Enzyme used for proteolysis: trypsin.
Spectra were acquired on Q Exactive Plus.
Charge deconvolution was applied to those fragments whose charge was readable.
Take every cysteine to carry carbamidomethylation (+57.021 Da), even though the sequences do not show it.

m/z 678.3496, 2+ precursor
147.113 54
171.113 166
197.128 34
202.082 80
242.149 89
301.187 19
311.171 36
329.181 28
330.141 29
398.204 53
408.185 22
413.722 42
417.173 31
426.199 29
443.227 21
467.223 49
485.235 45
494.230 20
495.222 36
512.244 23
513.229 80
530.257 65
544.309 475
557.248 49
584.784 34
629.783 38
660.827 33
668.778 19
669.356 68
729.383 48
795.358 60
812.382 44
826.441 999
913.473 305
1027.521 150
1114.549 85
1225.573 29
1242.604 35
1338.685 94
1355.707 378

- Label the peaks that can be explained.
  147.11 -> y1, 171.11 -> b2, 202.08 -> int. SN, 242.15 -> b3, 301.19 -> a4, 311.17 -> b4-H2O, 329.18 -> b4, 330.14 -> int. GASN, 398.20 -> int. PNSV, 413.72 -> y8++, 426.20 -> b5-NH3, 443.23 -> b5, 512.24 -> b6-H2O, 513.23 -> b6-NH3, 530.26 -> b6, 544.31 -> y5, 584.78 -> y12-NH3++, 729.38 -> y7, 795.36 -> b9-NH3, 812.38 -> b9, 826.44 -> y8, 913.47 -> y9, 1027.52 -> y10, 1114.55 -> y11, 1225.57 -> y13-NH3, 1242.60 -> y13

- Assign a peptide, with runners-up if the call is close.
  1. LGASNSPGQPNSVK: high

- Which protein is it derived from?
  RNA-binding protein 25 (RBM25, P49756), residues 672 to 685.

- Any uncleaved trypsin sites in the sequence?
  No site was missed.

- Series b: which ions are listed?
  b2, b3, b4, b5, b6 and b9.

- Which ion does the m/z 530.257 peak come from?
  Ion b6 is the peak at m/z 530.257: the first 6 residues (LGASNS), charge 1+.